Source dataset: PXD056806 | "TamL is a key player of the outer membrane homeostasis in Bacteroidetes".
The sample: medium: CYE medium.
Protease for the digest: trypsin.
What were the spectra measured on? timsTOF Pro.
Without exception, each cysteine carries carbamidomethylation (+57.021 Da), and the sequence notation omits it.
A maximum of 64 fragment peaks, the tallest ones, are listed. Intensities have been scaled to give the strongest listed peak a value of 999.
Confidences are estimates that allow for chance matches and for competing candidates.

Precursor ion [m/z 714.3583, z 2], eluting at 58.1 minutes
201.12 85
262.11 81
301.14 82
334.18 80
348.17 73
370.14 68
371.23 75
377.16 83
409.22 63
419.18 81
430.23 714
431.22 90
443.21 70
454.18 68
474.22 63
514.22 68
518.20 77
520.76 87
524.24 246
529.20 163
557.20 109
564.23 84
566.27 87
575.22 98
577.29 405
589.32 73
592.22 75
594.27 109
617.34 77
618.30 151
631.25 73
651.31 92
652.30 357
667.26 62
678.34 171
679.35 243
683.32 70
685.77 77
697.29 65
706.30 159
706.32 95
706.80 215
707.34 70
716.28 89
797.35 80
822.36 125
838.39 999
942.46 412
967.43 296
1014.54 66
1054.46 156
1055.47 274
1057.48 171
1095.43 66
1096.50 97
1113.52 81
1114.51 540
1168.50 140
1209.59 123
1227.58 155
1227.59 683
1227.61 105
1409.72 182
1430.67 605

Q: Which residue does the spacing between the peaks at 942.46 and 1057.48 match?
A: A difference of 115.02 is observed; it matches asparagine (N) with deamidation, residue mass 115.03.

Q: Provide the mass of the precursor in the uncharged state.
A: 1426.702 Da = 2 × (m/z − 1.00728).

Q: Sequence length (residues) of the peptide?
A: Length: 13 residues.

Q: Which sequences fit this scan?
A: TVLGN(+0.98)TYTFPDAK
Chance of being right: 0.99

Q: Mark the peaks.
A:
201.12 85 ?
262.11 81 ?
301.14 82 ?
334.18 80 ?
348.17 73 ?
370.14 68 ?
371.23 75 b4
377.16 83 ?
409.22 63 ?
419.18 81 ?
430.23 714 y4
431.22 90 ?
443.21 70 ?
454.18 68 ?
474.22 63 ?
514.22 68 ?
518.20 77 ?
520.76 87 ?
524.24 246 ?
529.20 163 ?
557.20 109 ?
564.23 84 ?
566.27 87 ?
575.22 98 ?
577.29 405 y5
589.32 73 ?
592.22 75 ?
594.27 109 ?
617.34 77 ?
618.30 151 ?
631.25 73 ?
651.31 92 ?
652.30 357 ?
667.26 62 ?
678.34 171 y6
679.35 243 ?
683.32 70 ?
685.77 77 ?
697.29 65 ?
706.30 159 ?
706.32 95 ?
706.80 215 ?
707.34 70 ?
716.28 89 ?
797.35 80 ?
822.36 125 ?
838.39 999 ?
942.46 412 y8
967.43 296 ?
1014.54 66 ?
1054.46 156 ?
1055.47 274 ?
1057.48 171 y9
1095.43 66 ?
1096.50 97 y10-H2O
1113.52 81 ?
1114.51 540 y10
1168.50 140 ?
1209.59 123 y11-H2O
1227.58 155 ?
1227.59 683 y11
1227.61 105 ?
1409.72 182 ?
1430.67 605 ?

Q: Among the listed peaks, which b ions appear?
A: b4.

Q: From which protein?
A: Outer membrane protein beta-barrel domain-containing protein (Fjoh_2314, A5FHH3), residues 189 to 201.

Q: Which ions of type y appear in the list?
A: y4, y5, y6, y8, y9, y10 and y11.